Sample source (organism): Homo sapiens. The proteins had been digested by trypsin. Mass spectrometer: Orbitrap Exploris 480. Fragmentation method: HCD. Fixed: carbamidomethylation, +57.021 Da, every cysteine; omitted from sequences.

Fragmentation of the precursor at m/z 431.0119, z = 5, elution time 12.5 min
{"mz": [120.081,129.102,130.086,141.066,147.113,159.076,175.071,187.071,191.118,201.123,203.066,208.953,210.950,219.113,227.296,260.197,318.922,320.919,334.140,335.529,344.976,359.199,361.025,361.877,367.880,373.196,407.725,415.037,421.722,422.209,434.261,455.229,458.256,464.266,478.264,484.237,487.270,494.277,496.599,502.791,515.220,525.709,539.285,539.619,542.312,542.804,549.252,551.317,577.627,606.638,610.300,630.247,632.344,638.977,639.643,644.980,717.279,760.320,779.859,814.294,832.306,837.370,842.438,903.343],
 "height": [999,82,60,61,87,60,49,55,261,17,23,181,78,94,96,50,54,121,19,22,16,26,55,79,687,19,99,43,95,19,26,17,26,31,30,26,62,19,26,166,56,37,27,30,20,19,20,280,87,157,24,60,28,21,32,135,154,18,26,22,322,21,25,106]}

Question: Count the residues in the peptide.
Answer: Its length is 18 residues.

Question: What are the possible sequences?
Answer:
1) FADSDQDRDPHRLNSHLK [99%]

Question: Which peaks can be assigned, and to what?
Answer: 120.08 imm F; 129.10 y1-H2O; 130.09 y1-NH3; 147.11 y1; 159.08 AD-CO internal; 175.07 DS-CO internal; 187.07 AD internal; 191.12 a2; 203.07 DS internal; 219.11 b2; 260.20 y2; 334.14 b3; 335.53 y8^3; 367.88 y9^3; 434.26 y7^2; 458.26 y11^3; 494.28 y8-NH3^2; 496.60 y12^3; 502.79 y8^2; 515.22 DQDR internal; 525.71 b9^2; 539.29 y13^3; 539.62 y13^3 13C; 542.31 y9-H2O^2; 542.80 y9-NH3^2; 551.32 y9^2; 577.63 y14^3; 606.64 y15^3; 644.98 y16^3

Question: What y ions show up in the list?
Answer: y1, y2, y7, y8, y9, y11, y12, y13, y14, y15 and y16.

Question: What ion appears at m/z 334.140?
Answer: At m/z 334.140 the ion is b3, which denotes the first 3 residues (FAD), charge 1+.

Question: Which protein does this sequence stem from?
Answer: Caveolin-2 (CAV2, P51636), residues 33 to 50.

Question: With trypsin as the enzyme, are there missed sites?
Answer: Cleavage was missed after R8 and R12, for a total of 2.